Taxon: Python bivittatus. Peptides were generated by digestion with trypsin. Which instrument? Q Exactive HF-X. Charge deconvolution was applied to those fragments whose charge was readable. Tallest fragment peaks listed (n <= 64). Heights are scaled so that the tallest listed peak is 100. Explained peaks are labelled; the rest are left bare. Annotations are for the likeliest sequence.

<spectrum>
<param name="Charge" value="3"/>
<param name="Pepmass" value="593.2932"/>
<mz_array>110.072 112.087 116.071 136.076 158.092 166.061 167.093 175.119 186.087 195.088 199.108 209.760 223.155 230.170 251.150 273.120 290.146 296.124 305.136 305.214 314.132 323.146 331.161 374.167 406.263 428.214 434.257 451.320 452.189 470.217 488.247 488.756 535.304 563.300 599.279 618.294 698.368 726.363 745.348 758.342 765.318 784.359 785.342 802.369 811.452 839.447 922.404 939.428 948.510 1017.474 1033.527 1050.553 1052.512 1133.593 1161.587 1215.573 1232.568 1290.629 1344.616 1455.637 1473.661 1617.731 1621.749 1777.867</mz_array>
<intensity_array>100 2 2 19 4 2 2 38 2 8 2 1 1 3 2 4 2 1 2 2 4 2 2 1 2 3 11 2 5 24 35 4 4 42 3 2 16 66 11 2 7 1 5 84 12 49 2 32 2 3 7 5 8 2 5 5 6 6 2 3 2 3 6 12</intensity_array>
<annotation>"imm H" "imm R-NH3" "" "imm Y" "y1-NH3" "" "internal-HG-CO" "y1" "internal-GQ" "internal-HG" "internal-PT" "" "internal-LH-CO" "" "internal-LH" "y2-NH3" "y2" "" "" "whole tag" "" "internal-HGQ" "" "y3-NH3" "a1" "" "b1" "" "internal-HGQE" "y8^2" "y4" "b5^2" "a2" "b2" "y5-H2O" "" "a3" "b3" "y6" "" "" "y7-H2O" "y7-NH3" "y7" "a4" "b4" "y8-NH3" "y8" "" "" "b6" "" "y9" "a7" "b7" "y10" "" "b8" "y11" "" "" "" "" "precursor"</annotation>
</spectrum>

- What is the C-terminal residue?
  Arginine (R).

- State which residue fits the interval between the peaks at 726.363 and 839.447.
  Delta = 113.084; match: leucine or isoleucine (L/I) (residue mass 113.084).

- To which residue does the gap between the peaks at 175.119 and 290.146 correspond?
  A residue mass of 115.027, that of aspartate (D), matches the observed gap of 115.027.

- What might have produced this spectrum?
  (tmtpro)-EEYLHGQEPTDR (99%)

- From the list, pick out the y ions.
  y1, y2, y4, y6, y7, y8, y9, y10 and y11.